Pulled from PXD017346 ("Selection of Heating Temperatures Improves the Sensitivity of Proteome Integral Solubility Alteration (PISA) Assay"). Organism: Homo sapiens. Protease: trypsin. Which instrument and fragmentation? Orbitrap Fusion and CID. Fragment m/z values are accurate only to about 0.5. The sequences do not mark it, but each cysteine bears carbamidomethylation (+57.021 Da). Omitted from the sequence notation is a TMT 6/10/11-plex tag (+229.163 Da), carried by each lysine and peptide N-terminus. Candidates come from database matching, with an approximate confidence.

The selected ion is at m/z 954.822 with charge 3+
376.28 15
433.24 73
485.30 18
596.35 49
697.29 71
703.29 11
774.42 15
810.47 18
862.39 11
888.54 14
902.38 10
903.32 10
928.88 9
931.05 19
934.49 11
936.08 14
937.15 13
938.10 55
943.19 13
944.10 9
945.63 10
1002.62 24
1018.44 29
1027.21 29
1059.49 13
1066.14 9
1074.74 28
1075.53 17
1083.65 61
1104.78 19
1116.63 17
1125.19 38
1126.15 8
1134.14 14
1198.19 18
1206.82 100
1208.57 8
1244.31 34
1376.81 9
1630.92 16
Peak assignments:
y1: 376.28
y2: 433.24
b3: 485.30
y3: 596.35
y4: 697.29
b5: 703.29
b6: 774.42
y5: 810.47
b7: 888.54
y14++: 902.38
y15++: 931.05
b8: 1002.62
b18-H2O++ or b18-NH3++: 1018.44
b18++: 1027.21
b9: 1059.49
b19-H2O++: 1074.74
b19++: 1083.65
y7: 1104.78
b20-H2O++: 1125.19
b20++: 1134.14
b21-H2O++: 1206.82
b22++: 1244.31
y10: 1376.81
ID: GVVSMANNGPNTN[+0.9840]GSQFFITYGK (0.85); GVVSMANNGPN[+0.9840]TNGSQFFITYGK (0.15)
Modified residues: deamidation on N13; Chemical formula: C121[13C]8H198N30[15N]2O39S; Theoretical neutral mass: 2861.4424 Da; Intensity explained: 74%; Backbone bonds with an ion: 13 of 22; Source protein: Peptidyl-prolyl cis-trans isomerase-like 3 (PPIL3, Q9H2H8); Position in protein: 85-107; Organism: Homo sapiens; Order not fixed by the main ion series: G1-V3, S4-M5, P10-N13, G14-Q16